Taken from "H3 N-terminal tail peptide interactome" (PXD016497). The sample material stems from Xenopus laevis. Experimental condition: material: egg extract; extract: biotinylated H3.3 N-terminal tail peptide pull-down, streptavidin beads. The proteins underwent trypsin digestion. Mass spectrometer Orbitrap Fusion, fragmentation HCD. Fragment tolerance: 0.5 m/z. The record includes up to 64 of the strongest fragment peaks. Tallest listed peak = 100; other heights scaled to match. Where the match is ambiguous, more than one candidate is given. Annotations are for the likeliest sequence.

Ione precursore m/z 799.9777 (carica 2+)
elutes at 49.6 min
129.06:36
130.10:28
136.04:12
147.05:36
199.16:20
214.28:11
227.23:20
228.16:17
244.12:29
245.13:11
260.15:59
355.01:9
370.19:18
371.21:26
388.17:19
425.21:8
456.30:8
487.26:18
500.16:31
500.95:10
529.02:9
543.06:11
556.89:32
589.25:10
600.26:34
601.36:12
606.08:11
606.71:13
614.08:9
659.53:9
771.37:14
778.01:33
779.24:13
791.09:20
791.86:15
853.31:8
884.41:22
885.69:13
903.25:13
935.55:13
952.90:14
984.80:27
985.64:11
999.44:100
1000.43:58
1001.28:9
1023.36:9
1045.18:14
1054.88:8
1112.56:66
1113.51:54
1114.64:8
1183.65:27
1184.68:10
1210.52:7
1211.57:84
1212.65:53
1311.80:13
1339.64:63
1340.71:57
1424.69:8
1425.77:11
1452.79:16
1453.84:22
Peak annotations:
147.05: y(1) +K
260.15: y(2) +I
388.17: y(3) +Q
487.26: y(4) +V
600.26: y(5) +L
227.23: b(2) +II
771.37: b(7)
884.41: b(8) +I
999.44: b(9) +D
500.16: b(9)++
1112.56: b(10) +L
556.89: b(10)++
1211.57: b(11) +V
1339.64: b(12) +Q
1452.79: b(13) +I
129.06: y(1)-H2O
370.19: y(3)-H2O
199.16: a(2)
371.21: a(4)
1424.69: a(13)
1183.65: a(11) or y(10)-NH3
791.09: p-H2O++
601.36: y(5) isotope
1000.43: b(9) isotope
1113.51: b(10) isotope
1212.65: b(11) isotope
1340.71: b(12) isotope
Rank 1: IIATRSEIDLVQIK (confident, 99%)
Mods: none | Molecular formula: C71H127N19O22 | Theoretical neutral mass: 1597.9403 Da | Mass error: +0.3 ppm | Protein: Annexin (anxa7.S, A0AA97PYN2) | Species: Xenopus laevis | Measured neutral mass: 1597.941 Da